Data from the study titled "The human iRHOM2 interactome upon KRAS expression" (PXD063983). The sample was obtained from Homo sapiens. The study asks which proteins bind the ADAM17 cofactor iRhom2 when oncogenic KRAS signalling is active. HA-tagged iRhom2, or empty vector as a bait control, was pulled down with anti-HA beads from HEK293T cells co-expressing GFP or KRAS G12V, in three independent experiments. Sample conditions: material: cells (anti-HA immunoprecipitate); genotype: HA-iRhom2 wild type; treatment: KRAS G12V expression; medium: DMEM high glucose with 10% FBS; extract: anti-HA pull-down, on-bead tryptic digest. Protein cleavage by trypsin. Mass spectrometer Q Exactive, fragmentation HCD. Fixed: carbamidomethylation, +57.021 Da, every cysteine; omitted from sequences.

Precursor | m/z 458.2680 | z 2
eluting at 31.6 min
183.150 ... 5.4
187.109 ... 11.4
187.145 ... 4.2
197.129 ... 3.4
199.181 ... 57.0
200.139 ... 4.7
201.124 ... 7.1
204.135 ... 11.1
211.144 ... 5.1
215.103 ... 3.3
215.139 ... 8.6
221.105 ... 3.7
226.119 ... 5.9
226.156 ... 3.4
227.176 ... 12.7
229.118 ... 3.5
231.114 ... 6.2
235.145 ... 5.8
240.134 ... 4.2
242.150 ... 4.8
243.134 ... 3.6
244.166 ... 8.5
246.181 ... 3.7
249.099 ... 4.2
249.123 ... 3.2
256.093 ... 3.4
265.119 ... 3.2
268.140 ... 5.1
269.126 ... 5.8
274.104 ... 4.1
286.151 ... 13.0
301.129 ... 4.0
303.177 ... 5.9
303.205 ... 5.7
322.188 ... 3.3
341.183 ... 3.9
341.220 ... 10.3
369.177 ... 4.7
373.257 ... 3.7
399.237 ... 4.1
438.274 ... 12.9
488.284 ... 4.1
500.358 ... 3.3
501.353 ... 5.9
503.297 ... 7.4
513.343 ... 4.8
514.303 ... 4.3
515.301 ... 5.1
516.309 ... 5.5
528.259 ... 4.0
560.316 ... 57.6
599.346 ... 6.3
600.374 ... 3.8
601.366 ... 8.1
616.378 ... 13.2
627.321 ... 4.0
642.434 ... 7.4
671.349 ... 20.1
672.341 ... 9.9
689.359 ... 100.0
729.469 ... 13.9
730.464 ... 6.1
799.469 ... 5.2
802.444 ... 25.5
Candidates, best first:
  LLEGSLQR (99%)
Modifications: none
Elemental formula: C39H70N12O13
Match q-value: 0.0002
Protein: DnaJ homolog subfamily C member 16 (DNAJC16, Q9Y2G8)
Location: 765-772
Residues whose order the peaks leave open: S5-L6, Q7-R8
Peak labels: 689.359 -> y6; 560.316 -> y5; 199.181 -> a2; 802.444 -> y7; 671.349 -> y6-H2O; 286.151 -> y2-NH3; 227.176 -> b2; 215.139 -> internal LE-CO; 503.297 -> y4; 201.124 -> internal SL; 303.177 -> y2; 242.150 -> internal LQ; 274.104 -> internal EGS; 399.237 -> y3-NH3; 243.134 -> internal LE; 256.093 -> internal EGS-H2O